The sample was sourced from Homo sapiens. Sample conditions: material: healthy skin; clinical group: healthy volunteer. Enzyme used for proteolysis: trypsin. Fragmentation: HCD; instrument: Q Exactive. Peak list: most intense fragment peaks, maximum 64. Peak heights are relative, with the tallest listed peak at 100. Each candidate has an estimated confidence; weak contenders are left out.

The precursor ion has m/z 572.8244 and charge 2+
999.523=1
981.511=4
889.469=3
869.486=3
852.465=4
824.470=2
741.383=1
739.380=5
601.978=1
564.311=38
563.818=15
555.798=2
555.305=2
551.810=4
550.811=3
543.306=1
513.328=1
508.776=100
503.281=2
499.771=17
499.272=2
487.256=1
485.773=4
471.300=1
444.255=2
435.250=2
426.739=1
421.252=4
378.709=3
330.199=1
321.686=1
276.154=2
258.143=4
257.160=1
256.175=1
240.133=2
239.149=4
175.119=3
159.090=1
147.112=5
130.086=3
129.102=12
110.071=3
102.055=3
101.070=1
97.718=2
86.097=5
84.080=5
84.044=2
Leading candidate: VRTRENLEK, 99%
Mods: none
Calculated mass: 1143.6360 Da
Intensity explained: 50%
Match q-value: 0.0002
Source protein: Caveolae-associated protein 1 (CAVIN1, Q6NZI2)
Position in protein: 246-254
Neutral mass: 1143.634 Da
Order not fixed by the main ion series: V1-R2, T3-R4
Matched peaks: 564.311 is p-NH3++, 499.771 is b8++, 563.818 is p-H2O++, 129.102 is y1-H2O, 147.112 is y1, 739.380 is b6-NH3, 86.097 is Imm-L/I, 84.080 is Imm-K-NH3, 981.511 is b8-NH3, 258.143 is y2-H2O, 852.465 is b7-NH3, 239.149 is b2-NH3, 869.486 is b7, 378.709 is b6++, 102.055 is Imm-E, 889.469 is y7, 130.086 is y1-NH3, 84.044 is Imm-E-H2O, 276.154 is y2, 503.281 is y4, 435.250 is b7++, 256.175 is b2, 513.328 is b4, 321.686 is b5++, 426.739 is b7-NH3++